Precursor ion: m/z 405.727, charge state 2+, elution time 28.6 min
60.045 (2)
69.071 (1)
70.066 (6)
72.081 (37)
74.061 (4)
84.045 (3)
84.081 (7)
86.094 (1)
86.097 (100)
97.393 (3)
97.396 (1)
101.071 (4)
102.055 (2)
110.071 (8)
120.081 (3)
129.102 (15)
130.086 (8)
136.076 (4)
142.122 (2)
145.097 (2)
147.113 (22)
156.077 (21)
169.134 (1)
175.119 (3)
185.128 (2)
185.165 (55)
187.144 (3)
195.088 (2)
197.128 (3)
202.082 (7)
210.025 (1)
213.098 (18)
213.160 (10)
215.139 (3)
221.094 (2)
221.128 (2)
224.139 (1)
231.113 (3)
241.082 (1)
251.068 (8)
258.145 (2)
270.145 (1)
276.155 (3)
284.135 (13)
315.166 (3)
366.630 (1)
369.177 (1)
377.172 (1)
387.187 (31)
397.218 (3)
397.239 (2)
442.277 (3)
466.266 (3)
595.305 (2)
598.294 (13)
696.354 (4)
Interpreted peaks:
156.077 → y1
213.098 → y2
284.135 → y3
397.218 → y4
598.294 → y6
213.160 → b2
195.088 → y2-H2O
185.165 → a2
185.128 → internal IA
202.082 → internal SN
315.166 → internal SNI
60.045 → imm(S)
72.081 → imm(V)
86.097 → imm(L/I)
110.071 → imm(H)
Candidate sequences: {"LVSNIAGH": "very likely"}
Modified residues: none; Chemical formula: C35H59N11O11; Theoretical neutral mass: 809.4396 Da; Cleavages seen: 5 of 7; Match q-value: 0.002; Protein: Catalase (PLOB_00046201, A0ABN8PNA4); Protein's organism: Porites lobata; Termini: one end was not made by the enzyme

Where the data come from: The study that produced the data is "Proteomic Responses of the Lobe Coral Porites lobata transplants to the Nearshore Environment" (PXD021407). In terms of species, the sample is from Porites lobata. The sample: material: coral fragment; extract: host S9 post-mitochondrial protein fraction, tryptic digest. The proteins underwent trypsin digestion. Mass spectrometer Q Exactive, fragmentation HCD.